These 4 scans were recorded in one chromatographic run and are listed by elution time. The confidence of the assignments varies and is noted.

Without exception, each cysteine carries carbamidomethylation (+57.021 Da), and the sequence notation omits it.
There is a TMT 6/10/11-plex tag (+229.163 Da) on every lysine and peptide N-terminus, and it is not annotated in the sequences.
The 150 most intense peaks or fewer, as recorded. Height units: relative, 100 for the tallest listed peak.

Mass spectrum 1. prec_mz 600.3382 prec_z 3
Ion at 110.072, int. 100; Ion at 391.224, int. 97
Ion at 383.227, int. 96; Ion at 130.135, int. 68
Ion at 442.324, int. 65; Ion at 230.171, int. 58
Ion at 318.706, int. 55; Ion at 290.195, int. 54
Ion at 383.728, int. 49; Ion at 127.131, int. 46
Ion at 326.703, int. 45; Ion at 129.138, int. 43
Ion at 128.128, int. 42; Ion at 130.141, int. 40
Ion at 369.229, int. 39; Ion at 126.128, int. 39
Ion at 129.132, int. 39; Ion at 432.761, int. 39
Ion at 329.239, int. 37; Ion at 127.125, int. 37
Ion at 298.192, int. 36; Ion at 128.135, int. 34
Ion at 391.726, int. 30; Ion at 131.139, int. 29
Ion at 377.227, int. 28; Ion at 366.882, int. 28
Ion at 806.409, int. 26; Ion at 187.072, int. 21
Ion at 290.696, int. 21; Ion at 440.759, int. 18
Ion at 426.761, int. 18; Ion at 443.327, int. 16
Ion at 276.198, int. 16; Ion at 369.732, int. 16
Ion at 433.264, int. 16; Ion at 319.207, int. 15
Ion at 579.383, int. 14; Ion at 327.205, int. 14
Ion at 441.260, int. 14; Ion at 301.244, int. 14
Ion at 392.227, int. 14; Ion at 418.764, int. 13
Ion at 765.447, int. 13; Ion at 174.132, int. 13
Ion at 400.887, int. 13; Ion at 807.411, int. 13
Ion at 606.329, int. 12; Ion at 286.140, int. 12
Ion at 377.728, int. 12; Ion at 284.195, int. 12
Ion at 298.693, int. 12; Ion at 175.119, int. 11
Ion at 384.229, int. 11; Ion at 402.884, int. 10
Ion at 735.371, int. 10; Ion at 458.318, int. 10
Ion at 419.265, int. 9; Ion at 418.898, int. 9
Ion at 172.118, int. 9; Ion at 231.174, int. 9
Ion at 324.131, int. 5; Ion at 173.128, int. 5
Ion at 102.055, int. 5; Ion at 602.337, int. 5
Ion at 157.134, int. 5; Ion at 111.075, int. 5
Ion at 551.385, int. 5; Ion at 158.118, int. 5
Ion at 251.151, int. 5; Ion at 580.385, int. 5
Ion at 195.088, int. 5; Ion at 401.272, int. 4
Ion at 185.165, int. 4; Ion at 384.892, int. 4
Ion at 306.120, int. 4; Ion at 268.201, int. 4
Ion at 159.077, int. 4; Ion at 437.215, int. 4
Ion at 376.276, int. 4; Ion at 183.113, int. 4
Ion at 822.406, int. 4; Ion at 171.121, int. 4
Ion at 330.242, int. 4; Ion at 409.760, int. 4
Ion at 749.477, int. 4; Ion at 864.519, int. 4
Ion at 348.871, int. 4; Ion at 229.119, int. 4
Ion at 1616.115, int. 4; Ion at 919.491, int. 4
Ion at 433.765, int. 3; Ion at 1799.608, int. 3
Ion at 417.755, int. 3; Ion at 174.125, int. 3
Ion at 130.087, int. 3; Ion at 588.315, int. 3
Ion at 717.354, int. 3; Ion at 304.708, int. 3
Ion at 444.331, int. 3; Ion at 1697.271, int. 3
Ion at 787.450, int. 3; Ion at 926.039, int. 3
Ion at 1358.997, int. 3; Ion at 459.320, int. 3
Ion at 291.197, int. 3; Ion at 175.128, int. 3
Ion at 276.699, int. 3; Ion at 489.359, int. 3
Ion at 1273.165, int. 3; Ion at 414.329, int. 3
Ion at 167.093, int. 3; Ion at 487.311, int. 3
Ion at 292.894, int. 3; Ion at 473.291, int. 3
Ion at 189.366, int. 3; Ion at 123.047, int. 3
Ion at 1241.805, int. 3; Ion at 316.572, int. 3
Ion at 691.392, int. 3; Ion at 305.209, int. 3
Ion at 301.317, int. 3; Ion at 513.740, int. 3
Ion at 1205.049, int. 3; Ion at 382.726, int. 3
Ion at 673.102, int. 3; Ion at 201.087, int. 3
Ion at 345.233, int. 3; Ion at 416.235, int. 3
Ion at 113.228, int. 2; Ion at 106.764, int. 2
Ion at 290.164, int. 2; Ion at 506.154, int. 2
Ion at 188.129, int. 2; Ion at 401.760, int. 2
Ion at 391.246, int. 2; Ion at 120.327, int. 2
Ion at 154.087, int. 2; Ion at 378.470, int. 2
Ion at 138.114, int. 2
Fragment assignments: none made
Likeliest peptide: none found

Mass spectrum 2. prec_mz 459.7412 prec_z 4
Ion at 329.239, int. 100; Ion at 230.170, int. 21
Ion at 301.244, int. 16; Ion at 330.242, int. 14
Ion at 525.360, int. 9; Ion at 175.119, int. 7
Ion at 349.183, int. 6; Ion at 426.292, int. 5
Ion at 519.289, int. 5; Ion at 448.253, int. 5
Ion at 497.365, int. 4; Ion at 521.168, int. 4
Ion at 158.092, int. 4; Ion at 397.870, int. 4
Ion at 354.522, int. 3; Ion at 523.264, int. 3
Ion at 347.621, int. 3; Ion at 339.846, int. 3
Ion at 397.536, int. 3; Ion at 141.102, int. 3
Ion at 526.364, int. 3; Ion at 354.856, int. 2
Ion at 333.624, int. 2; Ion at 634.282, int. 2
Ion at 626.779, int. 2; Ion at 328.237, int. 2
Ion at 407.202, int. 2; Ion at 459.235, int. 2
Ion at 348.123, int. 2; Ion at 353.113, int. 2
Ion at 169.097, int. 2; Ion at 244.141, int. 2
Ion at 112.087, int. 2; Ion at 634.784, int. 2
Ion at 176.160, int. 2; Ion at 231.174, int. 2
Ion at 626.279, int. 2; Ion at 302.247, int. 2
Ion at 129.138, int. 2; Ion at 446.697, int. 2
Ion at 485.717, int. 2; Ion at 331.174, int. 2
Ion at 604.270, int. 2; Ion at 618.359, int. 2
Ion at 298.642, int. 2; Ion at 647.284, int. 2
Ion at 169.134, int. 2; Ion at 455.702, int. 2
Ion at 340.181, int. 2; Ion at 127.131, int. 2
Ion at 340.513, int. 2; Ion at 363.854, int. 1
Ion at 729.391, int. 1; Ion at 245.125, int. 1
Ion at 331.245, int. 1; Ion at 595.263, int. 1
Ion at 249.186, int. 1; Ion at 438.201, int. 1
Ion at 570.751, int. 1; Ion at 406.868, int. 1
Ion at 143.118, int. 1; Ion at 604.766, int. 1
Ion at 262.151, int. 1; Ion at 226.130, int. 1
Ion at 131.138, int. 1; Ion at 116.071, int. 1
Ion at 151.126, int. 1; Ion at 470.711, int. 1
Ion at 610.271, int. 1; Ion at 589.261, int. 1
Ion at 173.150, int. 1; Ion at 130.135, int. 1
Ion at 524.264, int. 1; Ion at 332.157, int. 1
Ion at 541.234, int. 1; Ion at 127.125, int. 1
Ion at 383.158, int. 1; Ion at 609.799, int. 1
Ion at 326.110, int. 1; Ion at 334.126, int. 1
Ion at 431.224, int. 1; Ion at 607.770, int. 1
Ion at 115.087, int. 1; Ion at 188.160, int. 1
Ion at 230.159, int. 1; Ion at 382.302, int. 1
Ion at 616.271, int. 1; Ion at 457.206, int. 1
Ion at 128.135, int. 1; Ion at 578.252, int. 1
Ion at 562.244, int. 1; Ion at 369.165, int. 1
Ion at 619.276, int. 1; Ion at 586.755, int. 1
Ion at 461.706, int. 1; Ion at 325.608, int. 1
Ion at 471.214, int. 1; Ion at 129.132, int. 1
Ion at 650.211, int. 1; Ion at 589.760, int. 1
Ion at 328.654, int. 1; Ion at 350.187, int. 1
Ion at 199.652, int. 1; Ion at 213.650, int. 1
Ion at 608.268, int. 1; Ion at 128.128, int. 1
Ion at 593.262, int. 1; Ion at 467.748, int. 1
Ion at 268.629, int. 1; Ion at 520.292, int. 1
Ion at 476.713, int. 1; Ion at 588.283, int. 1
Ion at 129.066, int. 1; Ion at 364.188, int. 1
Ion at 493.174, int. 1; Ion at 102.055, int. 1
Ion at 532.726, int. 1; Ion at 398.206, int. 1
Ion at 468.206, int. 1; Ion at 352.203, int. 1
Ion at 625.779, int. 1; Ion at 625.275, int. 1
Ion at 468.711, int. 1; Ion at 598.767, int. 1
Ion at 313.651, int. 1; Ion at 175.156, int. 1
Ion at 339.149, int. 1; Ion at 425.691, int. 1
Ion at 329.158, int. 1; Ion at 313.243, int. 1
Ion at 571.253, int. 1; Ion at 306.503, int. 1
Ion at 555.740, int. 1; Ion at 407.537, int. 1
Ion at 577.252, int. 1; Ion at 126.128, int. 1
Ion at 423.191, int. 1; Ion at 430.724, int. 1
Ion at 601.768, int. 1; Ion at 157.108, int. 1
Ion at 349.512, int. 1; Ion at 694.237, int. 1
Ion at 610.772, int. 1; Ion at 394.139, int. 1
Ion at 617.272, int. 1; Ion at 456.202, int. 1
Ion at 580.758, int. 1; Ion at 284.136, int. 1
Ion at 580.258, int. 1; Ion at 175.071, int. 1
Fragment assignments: y_1 = 175.119, y_2 = 262.151, y_3 = 349.183, y_4 = 448.253, y_5 = 519.289, y_6 = 618.359, y_8(2+) = 457.206, y_11(2+) = 607.770, y_12(4+) = 328.654, b_1 = 329.239, b_2 = 426.292, b_3 = 525.360, y_1-H2O = 157.108, y_1-NH3 = 158.092, y_2-H2O = 244.141, y_2-NH3 = 245.125, y_3-H2O = 331.174, y_3-NH3 = 332.157, y_4-NH3 = 431.224, y_11-H2O(2+) = 598.767, a_1 = 301.244, a_3 = 497.365, internal PA-CO = 141.102, internal PA = 169.097, internal SS = 175.071, internal PAETQE[Cation:Ca] = 694.237, imm(E) = 102.055, imm(R-NH3) = 112.087, whole tag = 230.170, reporter ion = 126.128, reporter ion = 127.125, reporter ion = 127.131, reporter ion = 128.128, reporter ion = 128.135, reporter ion = 129.132, reporter ion = 129.138, reporter ion = 130.135, reporter ion = 131.138, whole tag isotope = 231.174, a_1 isotope = 302.247, b_1 isotope = 330.242, b_1 2nd isotope = 331.245, y_3 isotope = 350.187, y_5 isotope = 520.292, b_3 isotope = 526.364, y_11(2+) isotope = 608.268
Likeliest peptide: VPVPAETQEVAVSSR with a calcium ion in place of two protons (+37.947 Da); the site is not settled [fairly high, 90%]

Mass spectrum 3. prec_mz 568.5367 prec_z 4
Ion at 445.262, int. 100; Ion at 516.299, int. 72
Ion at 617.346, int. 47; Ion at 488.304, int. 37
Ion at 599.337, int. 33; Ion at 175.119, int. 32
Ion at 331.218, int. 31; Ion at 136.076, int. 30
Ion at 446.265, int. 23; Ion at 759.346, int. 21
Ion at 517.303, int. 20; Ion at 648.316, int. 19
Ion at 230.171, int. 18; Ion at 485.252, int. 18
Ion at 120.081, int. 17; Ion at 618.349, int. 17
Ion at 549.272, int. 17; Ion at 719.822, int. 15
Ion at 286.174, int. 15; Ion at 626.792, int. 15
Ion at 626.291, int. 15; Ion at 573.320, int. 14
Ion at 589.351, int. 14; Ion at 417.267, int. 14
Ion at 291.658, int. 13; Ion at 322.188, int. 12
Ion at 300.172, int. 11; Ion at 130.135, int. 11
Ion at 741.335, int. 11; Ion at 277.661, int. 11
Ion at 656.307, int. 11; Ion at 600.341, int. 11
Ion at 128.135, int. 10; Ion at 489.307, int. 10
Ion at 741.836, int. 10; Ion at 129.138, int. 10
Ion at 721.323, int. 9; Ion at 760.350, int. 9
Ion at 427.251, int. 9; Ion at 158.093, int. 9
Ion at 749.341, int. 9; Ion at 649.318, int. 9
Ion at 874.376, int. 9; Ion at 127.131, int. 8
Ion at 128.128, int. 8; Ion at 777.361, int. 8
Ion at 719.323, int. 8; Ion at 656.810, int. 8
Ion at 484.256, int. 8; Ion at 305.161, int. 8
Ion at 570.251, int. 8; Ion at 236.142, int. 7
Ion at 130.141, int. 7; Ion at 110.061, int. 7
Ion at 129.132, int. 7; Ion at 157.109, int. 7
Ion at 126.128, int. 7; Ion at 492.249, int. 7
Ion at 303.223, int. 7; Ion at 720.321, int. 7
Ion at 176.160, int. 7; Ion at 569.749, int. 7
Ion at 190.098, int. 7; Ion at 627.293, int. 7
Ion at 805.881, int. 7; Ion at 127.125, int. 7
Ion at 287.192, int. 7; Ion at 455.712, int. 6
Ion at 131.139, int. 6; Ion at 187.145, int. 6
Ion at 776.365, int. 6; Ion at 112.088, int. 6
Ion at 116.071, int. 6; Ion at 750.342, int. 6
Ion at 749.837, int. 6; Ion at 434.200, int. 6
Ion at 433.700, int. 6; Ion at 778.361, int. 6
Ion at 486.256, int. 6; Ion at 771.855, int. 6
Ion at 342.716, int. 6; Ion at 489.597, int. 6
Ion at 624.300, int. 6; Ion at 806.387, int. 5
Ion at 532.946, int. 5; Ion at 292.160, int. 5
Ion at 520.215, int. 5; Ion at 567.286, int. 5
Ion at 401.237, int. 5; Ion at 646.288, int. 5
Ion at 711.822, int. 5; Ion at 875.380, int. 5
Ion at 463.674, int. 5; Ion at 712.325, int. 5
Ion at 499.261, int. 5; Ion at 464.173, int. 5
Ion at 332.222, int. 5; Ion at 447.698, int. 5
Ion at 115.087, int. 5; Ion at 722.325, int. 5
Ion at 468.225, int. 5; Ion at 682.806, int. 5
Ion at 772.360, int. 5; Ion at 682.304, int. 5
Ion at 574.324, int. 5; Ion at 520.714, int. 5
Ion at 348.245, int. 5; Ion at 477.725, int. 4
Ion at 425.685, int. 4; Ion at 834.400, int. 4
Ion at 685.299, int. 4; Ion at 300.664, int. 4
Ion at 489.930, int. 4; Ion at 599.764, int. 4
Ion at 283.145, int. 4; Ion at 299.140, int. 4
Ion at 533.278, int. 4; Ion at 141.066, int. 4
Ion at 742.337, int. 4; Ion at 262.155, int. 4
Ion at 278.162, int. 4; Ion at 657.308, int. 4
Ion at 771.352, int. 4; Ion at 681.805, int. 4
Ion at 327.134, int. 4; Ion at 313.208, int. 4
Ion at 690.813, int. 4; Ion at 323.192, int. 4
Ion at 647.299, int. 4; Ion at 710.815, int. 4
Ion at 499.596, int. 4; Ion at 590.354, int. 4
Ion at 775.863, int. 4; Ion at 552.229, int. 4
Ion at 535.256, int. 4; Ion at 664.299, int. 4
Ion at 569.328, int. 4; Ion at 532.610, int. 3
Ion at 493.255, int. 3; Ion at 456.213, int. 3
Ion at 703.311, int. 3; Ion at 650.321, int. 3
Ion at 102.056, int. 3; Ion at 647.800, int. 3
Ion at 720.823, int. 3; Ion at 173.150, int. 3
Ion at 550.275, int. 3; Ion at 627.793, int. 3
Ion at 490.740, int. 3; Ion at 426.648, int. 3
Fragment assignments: y_1 = 175.119, y_2 = 322.188, y_3 = 485.252, y_4 = 648.316, y_9(2+) = 599.764, y_10(2+) = 656.307, y_12(2+) = 771.352, b_1 = 331.218, b_2 = 445.262, b_3 = 516.299, b_4 = 617.346, y_1-H2O = 157.109, y_1-NH3 = 158.093, y_2-NH3 = 305.161, y_3-NH3 = 468.225, y_11-H2O(2+) = 711.822, b_2-H2O = 427.251, b_4-H2O = 599.337, a_1 = 303.223, a_2 = 417.267, a_3 = 488.304, a_4 = 589.351, internal ATI = 286.174, internal YY-CO = 299.140, internal YY = 327.134, imm(E) = 102.056, imm(R-NH3) = 112.088, imm(F) = 120.081, imm(Y) = 136.076, whole tag = 230.171, reporter ion = 126.128, reporter ion = 127.125, reporter ion = 127.131, reporter ion = 128.128, reporter ion = 128.135, reporter ion = 129.132, reporter ion = 129.138, reporter ion = 130.135, reporter ion = 130.141, reporter ion = 131.139, y_2 isotope = 323.192, b_1 isotope = 332.222, b_2 isotope = 446.265, y_3 isotope = 486.256, a_3 isotope = 489.307, b_3 isotope = 517.303, a_4 isotope = 590.354, b_4-H2O isotope = 600.341, b_4 isotope = 618.349, y_4 isotope = 649.318, y_4 2nd isotope = 650.321, y_10(2+) isotope = 656.810, y_10(2+) 2nd isotope = 657.308, y_11-H2O(2+) isotope = 712.325, y_12(2+) isotope = 771.855, y_12(2+) 2nd isotope = 772.360
Likeliest peptide: TNATITELVIGNEYYFR with a calcium ion in place of two protons (+37.947 Da); the site is not settled [fairly high, 90%]

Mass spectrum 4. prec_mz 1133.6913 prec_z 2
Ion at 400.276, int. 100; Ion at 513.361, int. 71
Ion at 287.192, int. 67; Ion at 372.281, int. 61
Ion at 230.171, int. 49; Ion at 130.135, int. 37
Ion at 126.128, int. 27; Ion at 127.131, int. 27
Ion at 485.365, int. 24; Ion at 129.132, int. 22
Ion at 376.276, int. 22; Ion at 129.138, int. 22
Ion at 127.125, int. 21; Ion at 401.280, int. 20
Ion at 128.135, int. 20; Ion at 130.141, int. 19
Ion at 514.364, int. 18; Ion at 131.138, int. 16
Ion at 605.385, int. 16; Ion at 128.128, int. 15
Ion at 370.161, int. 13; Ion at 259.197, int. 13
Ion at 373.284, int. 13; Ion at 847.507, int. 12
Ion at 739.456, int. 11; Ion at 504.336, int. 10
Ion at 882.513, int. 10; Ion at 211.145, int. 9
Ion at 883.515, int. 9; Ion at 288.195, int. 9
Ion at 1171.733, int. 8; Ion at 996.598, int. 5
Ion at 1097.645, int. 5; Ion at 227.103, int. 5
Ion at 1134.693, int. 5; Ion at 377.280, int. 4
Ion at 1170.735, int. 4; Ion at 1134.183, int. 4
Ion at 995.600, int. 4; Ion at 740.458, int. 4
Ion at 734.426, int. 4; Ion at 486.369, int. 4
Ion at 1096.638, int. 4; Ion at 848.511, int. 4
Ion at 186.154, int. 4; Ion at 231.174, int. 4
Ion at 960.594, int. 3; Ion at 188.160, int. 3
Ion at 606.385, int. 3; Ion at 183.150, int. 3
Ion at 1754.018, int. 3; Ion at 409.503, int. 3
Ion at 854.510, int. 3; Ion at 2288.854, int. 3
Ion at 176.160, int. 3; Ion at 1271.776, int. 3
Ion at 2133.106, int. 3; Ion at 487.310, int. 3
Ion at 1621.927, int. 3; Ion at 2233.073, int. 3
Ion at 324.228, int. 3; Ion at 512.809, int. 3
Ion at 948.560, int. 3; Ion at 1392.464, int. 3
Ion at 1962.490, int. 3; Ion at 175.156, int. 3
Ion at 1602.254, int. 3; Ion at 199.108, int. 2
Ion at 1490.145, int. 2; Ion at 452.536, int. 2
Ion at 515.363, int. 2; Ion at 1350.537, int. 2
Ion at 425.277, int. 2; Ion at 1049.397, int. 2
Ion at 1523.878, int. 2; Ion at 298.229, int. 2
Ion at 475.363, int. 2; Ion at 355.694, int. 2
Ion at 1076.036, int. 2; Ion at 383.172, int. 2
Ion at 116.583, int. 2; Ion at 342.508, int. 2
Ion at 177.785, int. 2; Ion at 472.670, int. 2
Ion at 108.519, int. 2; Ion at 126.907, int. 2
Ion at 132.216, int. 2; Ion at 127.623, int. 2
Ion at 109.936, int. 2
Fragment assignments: y_1 = 376.276, y_2 = 504.336, y_3 = 605.385, y_4 = 734.426, y_5 = 847.507, y_6 = 960.594, y_8 = 1170.735, y_9 = 1271.776, y_13 = 1754.018, b_1 = 287.192, b_2 = 400.276, b_3 = 513.361, b_5 = 739.456, b_6 = 882.513, b_7 = 995.600, b_8 = 1096.638, y_2-NH3 = 487.310, a_1 = 259.197, a_2 = 372.281, a_3 = 485.365, internal LP-CO = 183.150, internal TP = 199.108, internal LP = 211.145, internal PE = 227.103, internal LLP = 324.228, internal PEE[Methyl] = 370.161, internal LTPL = 425.277, whole tag = 230.171, reporter ion = 126.128, reporter ion = 127.125, reporter ion = 127.131, reporter ion = 128.128, reporter ion = 128.135, reporter ion = 129.132, reporter ion = 129.138, reporter ion = 130.135, reporter ion = 130.141, reporter ion = 131.138, whole tag isotope = 231.174, b_1 isotope = 288.195, a_2 isotope = 373.284, y_1 isotope = 377.280, b_2 isotope = 401.280, a_3 isotope = 486.369, b_3 isotope = 514.364, b_3 2nd isotope = 515.363, y_3 isotope = 606.385, b_5 isotope = 740.458, y_5 isotope = 848.511, b_6 isotope = 883.515, b_7 isotope = 996.598, b_8 isotope = 1097.645
Likeliest peptide: GLLPEE[Methyl]LTPLILETQK [fairly high, 90%]

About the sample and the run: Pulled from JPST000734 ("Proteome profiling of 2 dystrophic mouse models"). The analysed material came from Mus musculus. Experimental condition: strain: C57BL/6 background; material: tibialis anterior muscle; health: mixed: healthy and Duchenne muscular dystrophy models; time: 80 weeks of age; multiplexed genotypes: wild type, mdx, mdx52 (3 mice each); fraction: IEF fraction 51. Proteolysis: trypsin. MS/MS on Q Exactive, fragmentation by HCD.